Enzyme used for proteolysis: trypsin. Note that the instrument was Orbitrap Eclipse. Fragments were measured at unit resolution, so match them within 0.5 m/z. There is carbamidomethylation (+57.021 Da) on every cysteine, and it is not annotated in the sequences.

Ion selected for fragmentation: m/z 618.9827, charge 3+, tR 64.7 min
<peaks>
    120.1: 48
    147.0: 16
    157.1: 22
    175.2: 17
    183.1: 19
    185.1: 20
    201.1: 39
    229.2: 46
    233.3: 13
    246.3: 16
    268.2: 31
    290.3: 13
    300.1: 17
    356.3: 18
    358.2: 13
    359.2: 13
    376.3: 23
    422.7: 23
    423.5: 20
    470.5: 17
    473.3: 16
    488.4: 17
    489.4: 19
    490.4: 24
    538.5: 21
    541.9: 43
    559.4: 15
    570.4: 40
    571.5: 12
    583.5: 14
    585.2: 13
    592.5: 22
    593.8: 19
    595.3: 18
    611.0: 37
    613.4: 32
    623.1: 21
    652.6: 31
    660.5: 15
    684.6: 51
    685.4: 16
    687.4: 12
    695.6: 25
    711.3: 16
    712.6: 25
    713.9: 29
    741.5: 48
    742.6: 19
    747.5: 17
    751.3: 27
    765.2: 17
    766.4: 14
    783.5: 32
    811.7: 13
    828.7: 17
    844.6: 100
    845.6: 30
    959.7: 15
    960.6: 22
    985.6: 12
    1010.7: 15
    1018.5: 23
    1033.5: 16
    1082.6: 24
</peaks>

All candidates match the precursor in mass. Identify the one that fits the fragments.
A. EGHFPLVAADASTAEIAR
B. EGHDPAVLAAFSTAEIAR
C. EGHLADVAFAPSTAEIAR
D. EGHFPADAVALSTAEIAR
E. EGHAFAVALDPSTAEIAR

E. Number of matched b and y ions: 10 for A, 10 for B, 13 for C, 9 for D and 17 for E.

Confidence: secure
Peak assignments:
ion	m/z
F immonium	120.1
y1	175.2
y2	246.3
y3	359.2
y4	488.4
y5	559.4
b6-H2O	595.3
y6	660.5
b14(2+)	684.6
b7	712.6
y7	747.5
b8	783.5
y8	844.6
y8 isotope	845.6
y9	959.7